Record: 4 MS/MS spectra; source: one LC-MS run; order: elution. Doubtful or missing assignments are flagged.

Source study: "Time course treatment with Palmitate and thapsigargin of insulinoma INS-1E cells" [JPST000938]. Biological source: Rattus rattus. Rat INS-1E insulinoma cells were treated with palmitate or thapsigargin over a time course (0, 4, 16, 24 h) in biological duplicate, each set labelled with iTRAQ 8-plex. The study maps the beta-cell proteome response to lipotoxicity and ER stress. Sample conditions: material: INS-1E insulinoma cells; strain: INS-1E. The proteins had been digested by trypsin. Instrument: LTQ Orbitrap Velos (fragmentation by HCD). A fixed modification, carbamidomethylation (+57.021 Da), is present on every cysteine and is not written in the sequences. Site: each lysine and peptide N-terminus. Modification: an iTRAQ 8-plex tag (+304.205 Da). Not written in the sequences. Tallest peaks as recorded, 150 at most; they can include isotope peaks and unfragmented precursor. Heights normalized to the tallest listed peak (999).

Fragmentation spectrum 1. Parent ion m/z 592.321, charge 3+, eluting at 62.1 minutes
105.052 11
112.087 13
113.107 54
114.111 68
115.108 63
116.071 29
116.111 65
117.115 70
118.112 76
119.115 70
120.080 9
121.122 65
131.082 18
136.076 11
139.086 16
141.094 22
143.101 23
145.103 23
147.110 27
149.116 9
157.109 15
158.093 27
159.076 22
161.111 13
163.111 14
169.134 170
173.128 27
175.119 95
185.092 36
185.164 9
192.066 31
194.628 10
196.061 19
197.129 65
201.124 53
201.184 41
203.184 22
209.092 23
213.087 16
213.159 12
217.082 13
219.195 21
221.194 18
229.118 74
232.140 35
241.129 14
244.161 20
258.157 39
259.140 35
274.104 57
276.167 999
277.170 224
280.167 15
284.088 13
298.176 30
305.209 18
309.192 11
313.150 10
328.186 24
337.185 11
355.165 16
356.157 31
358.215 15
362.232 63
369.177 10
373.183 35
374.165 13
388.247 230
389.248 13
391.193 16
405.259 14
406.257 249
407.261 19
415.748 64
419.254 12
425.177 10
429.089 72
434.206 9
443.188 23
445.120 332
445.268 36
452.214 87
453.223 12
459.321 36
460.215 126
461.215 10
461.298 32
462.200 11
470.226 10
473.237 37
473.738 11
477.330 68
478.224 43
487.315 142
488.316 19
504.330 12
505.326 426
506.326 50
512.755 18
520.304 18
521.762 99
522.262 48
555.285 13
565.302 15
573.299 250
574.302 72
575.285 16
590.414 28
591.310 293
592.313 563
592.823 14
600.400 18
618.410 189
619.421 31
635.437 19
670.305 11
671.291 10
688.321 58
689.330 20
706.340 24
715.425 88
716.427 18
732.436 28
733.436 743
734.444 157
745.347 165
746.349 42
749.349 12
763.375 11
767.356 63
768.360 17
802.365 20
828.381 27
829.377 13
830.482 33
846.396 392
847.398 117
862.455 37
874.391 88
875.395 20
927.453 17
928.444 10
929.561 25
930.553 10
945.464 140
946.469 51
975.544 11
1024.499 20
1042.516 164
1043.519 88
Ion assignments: nothing assigned
ID: none found
Measured neutral mass: 1773.941 Da

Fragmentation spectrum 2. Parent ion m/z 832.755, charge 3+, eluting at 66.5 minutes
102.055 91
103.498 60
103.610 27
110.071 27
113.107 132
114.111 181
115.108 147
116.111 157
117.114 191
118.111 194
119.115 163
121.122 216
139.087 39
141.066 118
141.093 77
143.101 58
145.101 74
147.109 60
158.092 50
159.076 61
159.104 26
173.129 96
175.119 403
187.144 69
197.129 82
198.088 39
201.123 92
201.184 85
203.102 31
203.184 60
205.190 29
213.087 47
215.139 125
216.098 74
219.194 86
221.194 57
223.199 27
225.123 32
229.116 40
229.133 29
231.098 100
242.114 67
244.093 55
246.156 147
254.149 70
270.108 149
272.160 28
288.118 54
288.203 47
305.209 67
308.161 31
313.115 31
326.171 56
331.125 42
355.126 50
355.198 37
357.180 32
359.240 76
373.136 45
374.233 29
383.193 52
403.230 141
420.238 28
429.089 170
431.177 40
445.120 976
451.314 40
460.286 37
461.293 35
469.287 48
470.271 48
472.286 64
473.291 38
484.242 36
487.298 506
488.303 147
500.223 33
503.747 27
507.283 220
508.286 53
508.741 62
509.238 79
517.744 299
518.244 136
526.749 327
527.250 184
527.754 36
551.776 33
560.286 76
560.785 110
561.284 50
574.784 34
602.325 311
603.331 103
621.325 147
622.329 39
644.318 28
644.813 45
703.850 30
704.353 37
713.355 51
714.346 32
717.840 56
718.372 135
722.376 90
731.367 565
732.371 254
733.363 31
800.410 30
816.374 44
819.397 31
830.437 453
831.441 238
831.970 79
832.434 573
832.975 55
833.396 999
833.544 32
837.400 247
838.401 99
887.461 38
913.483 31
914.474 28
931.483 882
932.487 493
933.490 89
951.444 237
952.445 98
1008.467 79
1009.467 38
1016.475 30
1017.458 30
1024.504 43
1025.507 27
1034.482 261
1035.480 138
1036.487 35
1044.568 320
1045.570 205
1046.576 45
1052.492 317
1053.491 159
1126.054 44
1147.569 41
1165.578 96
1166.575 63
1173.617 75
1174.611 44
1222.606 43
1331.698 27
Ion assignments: [(931.483, "y8"), (731.367, "y6"), (487.298, "y4"), (932.487, "y8 isotope"), (830.437, "y7"), (175.119, "y1"), (1044.568, "y9"), (1052.492, "b6"), (602.325, "y5"), (1034.482, "b6-H2O"), (732.371, "y6 isotope"), (837.400, "b4"), (831.441, "y7 isotope"), (951.444, "b5"), (507.283, "b1"), (121.122, "reporter"), (1045.570, "y9 isotope"), (118.111, "reporter"), (117.114, "reporter"), (114.111, "reporter"), (119.115, "reporter"), (1053.491, "b6 isotope"), (116.111, "reporter"), (270.108, "GTE-H2O internal"), (621.325, "b2"), (115.108, "reporter"), (246.156, "y2"), (488.303, "y4 isotope"), (1035.480, "b6-H2O isotope"), (113.107, "reporter"), (215.139, "TL internal"), (141.066, "GT-H2O internal"), (603.331, "y5 isotope"), (231.098, "TE internal"), (838.401, "b4 isotope"), (952.445, "b5 isotope"), (1165.578, "b7"), (173.129, "TV-CO internal"), (201.123, "TV internal"), (102.055, "imm E"), (722.376, "b3"), (933.490, "y8 2nd isotope"), (197.129, "TL-H2O internal"), (359.240, "y3"), (1173.617, "y10"), (216.098, "NT internal"), (254.149, "TLG-H2O internal"), (187.144, "TL-CO internal"), (305.209, "tag ion"), (1166.575, "b7 isotope"), (159.076, "GT internal"), (244.093, "DQ internal"), (288.118, "GTE internal"), (508.286, "b1 isotope"), (713.355, "y6-H2O"), (158.092, "y1-NH3"), (355.126, "EDQ-H2O internal"), (469.287, "y4-H2O"), (470.271, "y4-NH3"), (213.087, "TE-H2O internal"), (373.136, "EDQ internal"), (1046.576, "y9 2nd isotope"), (1174.611, "y10 isotope"), (1222.606, "b8"), (1024.504, "a6"), (331.125, "NTD internal"), (1147.569, "b7-H2O"), (229.116, "VE internal"), (198.088, "NT-H2O internal"), (622.329, "b2 isotope"), (1036.487, "b6-H2O 2nd isotope"), (357.180, "y6-H2O++"), (714.346, "y6-NH3"), (203.102, "TE-CO internal"), (313.115, "NTD-H2O internal"), (733.363, "y6 2nd isotope"), (819.397, "b4-H2O"), (272.160, "TLG internal"), (1025.507, "a6 isotope")]
ID: W[+15.9949]NTDNTLGTEITVEDQLAR
Conf.: 0.90
Other candidates: n/a
Molecular formula: C99[13C]7H170N29[15N]O39
Measured neutral mass: 2495.243 Da
Residues the ladder does not order: none

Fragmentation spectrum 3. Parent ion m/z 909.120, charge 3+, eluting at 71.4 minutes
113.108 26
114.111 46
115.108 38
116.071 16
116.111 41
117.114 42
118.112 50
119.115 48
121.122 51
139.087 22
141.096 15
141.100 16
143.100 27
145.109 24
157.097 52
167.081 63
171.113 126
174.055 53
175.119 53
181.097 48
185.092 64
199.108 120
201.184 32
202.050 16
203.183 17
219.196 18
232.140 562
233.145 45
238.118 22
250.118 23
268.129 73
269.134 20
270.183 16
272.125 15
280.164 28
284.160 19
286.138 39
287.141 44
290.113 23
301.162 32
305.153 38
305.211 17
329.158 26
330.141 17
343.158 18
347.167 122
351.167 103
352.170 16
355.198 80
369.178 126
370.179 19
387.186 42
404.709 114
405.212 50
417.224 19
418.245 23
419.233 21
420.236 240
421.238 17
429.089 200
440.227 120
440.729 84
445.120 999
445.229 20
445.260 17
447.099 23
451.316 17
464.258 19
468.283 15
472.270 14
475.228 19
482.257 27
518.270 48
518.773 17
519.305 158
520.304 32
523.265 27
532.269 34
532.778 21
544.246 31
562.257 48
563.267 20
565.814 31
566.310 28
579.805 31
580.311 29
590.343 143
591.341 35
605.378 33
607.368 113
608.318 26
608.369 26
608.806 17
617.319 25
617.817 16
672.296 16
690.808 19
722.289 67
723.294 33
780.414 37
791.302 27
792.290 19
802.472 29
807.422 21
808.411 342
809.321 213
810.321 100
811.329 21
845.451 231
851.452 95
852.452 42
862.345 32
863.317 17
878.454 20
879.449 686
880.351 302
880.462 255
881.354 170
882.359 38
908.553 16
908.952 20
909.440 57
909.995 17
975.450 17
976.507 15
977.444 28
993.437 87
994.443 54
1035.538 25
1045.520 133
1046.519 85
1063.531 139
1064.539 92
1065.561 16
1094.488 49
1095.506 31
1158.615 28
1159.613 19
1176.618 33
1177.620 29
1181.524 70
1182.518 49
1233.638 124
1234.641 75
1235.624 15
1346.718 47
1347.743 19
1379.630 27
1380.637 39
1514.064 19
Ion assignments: [(879.449, "b5"), (232.140, "y2"), (808.411, "b4"), (880.351, "y8"), (880.462, "b5 isotope"), (420.236, "b1"), (809.321, "y7"), (881.354, "y8 isotope"), (519.305, "b2"), (590.343, "b3"), (1063.531, "b7"), (1045.520, "b7-H2O"), (171.113, "VA internal"), (1233.638, "b9"), (347.167, "y3"), (199.108, "PT internal"), (810.321, "y7 isotope"), (851.452, "a5"), (1064.539, "b7 isotope"), (993.437, "y9"), (1046.519, "b7-H2O isotope"), (355.198, "PSIG internal"), (1234.641, "b9 isotope"), (268.129, "PTS-H2O internal"), (1181.524, "y11"), (722.289, "y6"), (185.092, "PS internal"), (167.081, "PS-H2O internal"), (994.443, "y9 isotope"), (175.119, "y1"), (157.097, "PS-CO internal"), (121.122, "reporter"), (118.112, "reporter"), (1094.488, "y10"), (1182.518, "y11 isotope"), (181.097, "PT-H2O internal"), (562.257, "y5"), (119.115, "reporter"), (1346.718, "b10"), (114.111, "reporter"), (233.145, "y2 isotope"), (387.186, "PTST internal"), (852.452, "a5 isotope"), (117.114, "reporter"), (116.111, "reporter"), (286.138, "PTS internal"), (1380.637, "y13 isotope"), (882.359, "y8 2nd isotope"), (115.108, "reporter"), (780.414, "a4"), (591.341, "b3 isotope"), (723.294, "y6 isotope"), (1176.618, "b8"), (520.304, "b2 isotope"), (862.345, "y8-H2O"), (544.246, "y5-H2O"), (1095.506, "y21-NH3++"), (1177.620, "b8 isotope"), (1158.615, "b8-H2O"), (1379.630, "y13"), (791.302, "y7-H2O"), (329.158, "y3-H2O"), (113.108, "reporter"), (1035.538, "a7"), (290.113, "AW[+31.9898] internal"), (238.118, "y4++"), (811.329, "y7 2nd isotope"), (269.134, "PTS-H2O internal isotope"), (563.267, "y5 isotope"), (475.228, "y4"), (1159.613, "b8-H2O isotope"), (1347.743, "b10 isotope"), (792.290, "y7-NH3"), (330.141, "y3-NH3"), (421.238, "b1 isotope"), (305.211, "tag ion"), (863.317, "y8-NH3"), (976.507, "b6"), (1235.624, "b9 2nd isotope"), (468.283, "PSIGL internal")]
ID: DVAW[+31.9898]APSIGLPTSTIASCSQDGR
Conf.: 0.90
Other candidates: n/a
Molecular formula: C108[13C]7H185N32[15N]O41S
Measured neutral mass: 2724.338 Da
Residues the ladder does not order: P11-T12

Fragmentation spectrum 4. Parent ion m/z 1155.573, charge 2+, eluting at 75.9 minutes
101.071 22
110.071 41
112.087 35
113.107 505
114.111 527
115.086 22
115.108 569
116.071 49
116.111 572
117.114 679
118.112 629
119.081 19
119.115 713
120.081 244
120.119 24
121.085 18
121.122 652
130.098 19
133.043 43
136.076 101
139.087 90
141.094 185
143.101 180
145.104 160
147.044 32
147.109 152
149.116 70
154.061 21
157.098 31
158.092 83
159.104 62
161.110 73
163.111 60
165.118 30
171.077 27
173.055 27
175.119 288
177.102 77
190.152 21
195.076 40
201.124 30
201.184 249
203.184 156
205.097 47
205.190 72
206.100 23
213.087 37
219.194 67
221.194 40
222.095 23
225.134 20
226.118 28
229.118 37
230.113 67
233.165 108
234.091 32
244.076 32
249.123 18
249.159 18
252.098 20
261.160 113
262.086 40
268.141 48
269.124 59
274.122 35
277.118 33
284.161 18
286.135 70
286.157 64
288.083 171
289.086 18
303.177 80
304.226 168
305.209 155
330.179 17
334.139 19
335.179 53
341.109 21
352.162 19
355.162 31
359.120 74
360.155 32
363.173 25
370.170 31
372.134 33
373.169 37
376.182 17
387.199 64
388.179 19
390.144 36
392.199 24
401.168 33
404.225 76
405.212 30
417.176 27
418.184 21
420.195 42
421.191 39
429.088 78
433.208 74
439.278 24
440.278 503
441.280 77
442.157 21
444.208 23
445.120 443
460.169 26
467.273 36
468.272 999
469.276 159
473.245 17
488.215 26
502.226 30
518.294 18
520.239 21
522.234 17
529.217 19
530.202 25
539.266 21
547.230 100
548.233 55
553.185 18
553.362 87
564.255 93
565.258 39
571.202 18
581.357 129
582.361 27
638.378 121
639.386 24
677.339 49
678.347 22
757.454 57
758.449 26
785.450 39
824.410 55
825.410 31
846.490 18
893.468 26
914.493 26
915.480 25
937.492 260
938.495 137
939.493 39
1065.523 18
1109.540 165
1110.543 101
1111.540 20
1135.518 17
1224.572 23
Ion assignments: [(468.272, "b1"), (119.115, "reporter"), (117.114, "reporter"), (121.122, "reporter"), (118.112, "reporter"), (116.111, "reporter"), (115.108, "reporter"), (114.111, "reporter"), (113.107, "reporter"), (440.278, "a1"), (175.119, "y1"), (937.492, "y7"), (288.083, "N[+0.9840]GD internal"), (1109.540, "y9"), (469.276, "b1 isotope"), (305.209, "tag ion"), (938.495, "y7 isotope"), (581.357, "b2"), (638.378, "b3"), (261.160, "IF internal"), (233.165, "IF-CO internal"), (136.076, "imm Y"), (1110.543, "y9 isotope"), (547.230, "y4-NH3"), (564.255, "y4"), (553.362, "a2"), (158.092, "y1-NH3"), (303.177, "y2"), (441.280, "a1 isotope"), (177.102, "GF-CO internal"), (404.225, "y3"), (359.120, "AN[+0.9840]GD internal"), (433.208, "GDIF internal"), (286.135, "GDI internal"), (230.113, "TQ internal"), (387.199, "y3-NH3"), (757.454, "a4"), (824.410, "y6"), (548.233, "y4-NH3 isotope"), (677.339, "y5"), (205.097, "GF internal"), (133.043, "imm C(cam)"), (262.086, "CT internal"), (421.191, "FIC internal"), (939.493, "y7 2nd isotope"), (565.258, "y4 isotope"), (785.450, "b4"), (229.118, "DI internal"), (390.144, "CTQ internal"), (112.087, "imm R-NH3"), (274.122, "IC internal"), (277.118, "FE internal"), (401.168, "N[+0.9840]GDI internal"), (372.134, "CTQ-H2O internal"), (244.076, "CT-H2O internal"), (234.091, "CT-CO internal"), (825.410, "y6 isotope"), (201.124, "DI-CO internal"), (173.055, "N[+0.9840]G internal"), (582.361, "b2 isotope"), (914.493, "b5"), (758.449, "a4 isotope"), (639.386, "b3 isotope"), (120.119, "reporter"), (1224.572, "y10"), (678.347, "y5 isotope"), (101.071, "imm Q"), (1111.540, "y9 2nd isotope"), (334.139, "GFE internal"), (249.123, "FE-CO internal"), (289.086, "N[+0.9840]GD internal isotope"), (376.182, "DIF internal"), (522.234, "FICT internal")]
ID: YIGFETAN[+0.9840]GDIFICTQR
Conf.: 0.90
Other candidates: n/a
Molecular formula: C96[13C]7H156N25[15N]O32S
Measured neutral mass: 2309.131 Da
Residues the ladder does not order: T6-A7, G9-D10